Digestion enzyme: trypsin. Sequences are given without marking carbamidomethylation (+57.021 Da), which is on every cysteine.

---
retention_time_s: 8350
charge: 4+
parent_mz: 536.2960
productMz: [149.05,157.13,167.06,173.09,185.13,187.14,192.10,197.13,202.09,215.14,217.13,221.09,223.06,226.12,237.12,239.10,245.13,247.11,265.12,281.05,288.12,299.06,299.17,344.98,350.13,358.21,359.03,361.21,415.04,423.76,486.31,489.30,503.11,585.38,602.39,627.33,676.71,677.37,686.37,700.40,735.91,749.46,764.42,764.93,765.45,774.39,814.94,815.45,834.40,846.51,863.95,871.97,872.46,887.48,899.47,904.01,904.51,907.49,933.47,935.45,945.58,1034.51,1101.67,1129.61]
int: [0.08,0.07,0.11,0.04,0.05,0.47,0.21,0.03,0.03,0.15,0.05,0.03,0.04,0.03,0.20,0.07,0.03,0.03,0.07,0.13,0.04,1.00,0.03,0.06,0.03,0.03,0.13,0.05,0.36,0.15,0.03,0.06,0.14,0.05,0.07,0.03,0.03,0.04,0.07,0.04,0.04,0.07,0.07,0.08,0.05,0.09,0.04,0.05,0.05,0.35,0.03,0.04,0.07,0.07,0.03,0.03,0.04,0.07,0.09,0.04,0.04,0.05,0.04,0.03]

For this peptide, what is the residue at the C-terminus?
Lysine, symbol K.

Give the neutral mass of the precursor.
The neutral mass is 2141.155 Da, from (m/z − 1.00728) × 4.

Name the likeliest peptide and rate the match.
YTADYLADKGVVPFLKVDK (good)

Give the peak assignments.
mz,ion
237.12,a2
247.11,b2-H2O
265.12,b2
361.21,y3
423.76,y7²⁺
489.30,y4
602.39,y5
749.46,y6
846.51,y7
904.01,y16²⁺
904.51,y16²⁺+i
945.58,y8
1101.67,y10

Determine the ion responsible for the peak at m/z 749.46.
For m/z 749.46, the assignment is y6: the last 6 residues (FLKVDK), charge 1+.

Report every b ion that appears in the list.
b2.

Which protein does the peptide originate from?
Fructose-bisphosphate aldolase class 1 (fda, P67472), residues 86 to 104.